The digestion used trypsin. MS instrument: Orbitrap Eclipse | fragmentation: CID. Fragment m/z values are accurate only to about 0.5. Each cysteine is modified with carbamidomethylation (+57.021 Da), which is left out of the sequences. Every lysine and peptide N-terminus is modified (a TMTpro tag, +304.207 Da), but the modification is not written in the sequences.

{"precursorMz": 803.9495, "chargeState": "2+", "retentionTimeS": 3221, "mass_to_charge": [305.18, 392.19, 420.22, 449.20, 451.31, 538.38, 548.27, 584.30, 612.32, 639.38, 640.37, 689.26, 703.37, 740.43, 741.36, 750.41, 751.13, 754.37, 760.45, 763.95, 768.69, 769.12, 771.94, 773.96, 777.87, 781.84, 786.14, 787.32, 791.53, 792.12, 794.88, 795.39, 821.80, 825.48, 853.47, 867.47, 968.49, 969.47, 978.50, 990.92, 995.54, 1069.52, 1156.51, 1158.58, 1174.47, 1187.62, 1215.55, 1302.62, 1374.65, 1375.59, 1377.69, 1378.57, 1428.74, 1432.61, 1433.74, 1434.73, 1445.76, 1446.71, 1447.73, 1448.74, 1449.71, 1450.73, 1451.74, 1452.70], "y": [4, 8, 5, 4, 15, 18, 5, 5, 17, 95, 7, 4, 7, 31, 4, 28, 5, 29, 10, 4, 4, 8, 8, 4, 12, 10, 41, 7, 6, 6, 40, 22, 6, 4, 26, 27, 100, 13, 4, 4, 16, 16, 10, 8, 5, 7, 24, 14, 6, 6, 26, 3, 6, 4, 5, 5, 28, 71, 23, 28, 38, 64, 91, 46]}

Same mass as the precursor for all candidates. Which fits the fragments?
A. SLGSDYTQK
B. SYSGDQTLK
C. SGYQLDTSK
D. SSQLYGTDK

Option C: SGYQLDTSK.

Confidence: 0.99
Fragment assignments: {"451.31": "y1 +K", "538.38": "y2 +S", "639.38": "y3 +T", "754.37": "y4 +D", "867.47": "y5 +L", "995.54": "y6 +Q", "1158.58": "y7 +Y", "1215.55": "y8 +G", "392.19": "b1 +S", "449.20": "b2 +G", "612.32": "b3 +Y", "740.43": "b4 +Q", "853.47": "b5 +L", "968.49": "b6 +D", "1069.52": "b7 +T", "1156.51": "b8 +S", "978.50": "y6-NH3", "584.30": "a3", "825.48": "a5", "794.88": "precursor-H2O²⁺", "640.37": "y3+i", "741.36": "b4+i", "969.47": "b6+i"}